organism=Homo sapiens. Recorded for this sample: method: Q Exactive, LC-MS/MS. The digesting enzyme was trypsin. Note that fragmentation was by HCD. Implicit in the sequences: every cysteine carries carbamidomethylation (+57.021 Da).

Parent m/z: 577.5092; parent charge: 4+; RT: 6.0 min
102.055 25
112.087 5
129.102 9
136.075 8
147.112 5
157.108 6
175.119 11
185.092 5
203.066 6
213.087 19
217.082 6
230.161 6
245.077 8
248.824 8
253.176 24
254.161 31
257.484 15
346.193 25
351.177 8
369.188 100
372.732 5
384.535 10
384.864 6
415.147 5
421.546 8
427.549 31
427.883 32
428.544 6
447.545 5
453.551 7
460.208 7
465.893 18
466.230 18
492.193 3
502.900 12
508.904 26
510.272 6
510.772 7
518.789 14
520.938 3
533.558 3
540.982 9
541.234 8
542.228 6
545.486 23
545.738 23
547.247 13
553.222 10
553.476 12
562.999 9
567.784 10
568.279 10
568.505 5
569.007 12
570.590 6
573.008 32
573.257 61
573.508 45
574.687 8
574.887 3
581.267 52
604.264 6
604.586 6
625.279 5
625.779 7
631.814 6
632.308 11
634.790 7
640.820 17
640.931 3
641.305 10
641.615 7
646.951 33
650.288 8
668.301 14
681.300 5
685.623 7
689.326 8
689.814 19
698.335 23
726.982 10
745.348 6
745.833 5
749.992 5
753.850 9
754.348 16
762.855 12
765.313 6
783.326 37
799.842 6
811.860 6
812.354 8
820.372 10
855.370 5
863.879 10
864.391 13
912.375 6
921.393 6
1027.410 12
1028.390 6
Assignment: RPDPDSDEDEDYERERRK, very high
Modified residues: none | Theoretical neutral mass: 2306.0159 Da | Error: -3.6 ppm | Species: Homo sapiens | Observed mass: 2306.008 Da | Residues the ladder does not order: R1-P2, Y12-E13, R14-E15
Assignments:
102.06,Imm-E
112.09,Imm-R-NH3
129.10,y1-H2O
136.08,Imm-Y
147.11,y1
185.09,PD-CO internal
203.07,DS internal
213.09,PD internal
217.08,DE-CO internal
230.16,y3^2
245.08,DE internal
248.82,y5^3
254.16,b2
346.19,y7^3
351.18,b3-H2O
369.19,b3
372.73,y5^2
384.54,y8^3
415.15,DPDS internal
427.55,y9^3
427.88,y9^3 13C
465.89,y10^3
466.23,y10^3 13C
508.90,y11^3
510.27,y7-NH3^2
510.77,y7-NH3^2 13C
518.79,y7^2
547.25,y12^3
567.78,y8-NH3^2
573.01,prec-H2O^4
573.26,prec-NH3^4
573.51,prec-NH3^4 13C
581.27,b5
631.81,y9-H2O^2
632.31,y9-NH3^2
640.82,y9^2
646.95,y15^3
650.29,b6-H2O
668.30,b6
689.33,y10-H2O^2
689.81,y10-NH3^2
698.34,y10^2
753.85,y11-H2O^2
754.35,y11-NH3^2
762.86,y11^2
765.31,b7-H2O
783.33,b7
811.86,y12-NH3^2
812.35,y12-NH3^2 13C
820.37,y12^2
855.37,y13-NH3^2
863.88,y13^2
912.38,b8
921.39,y14^2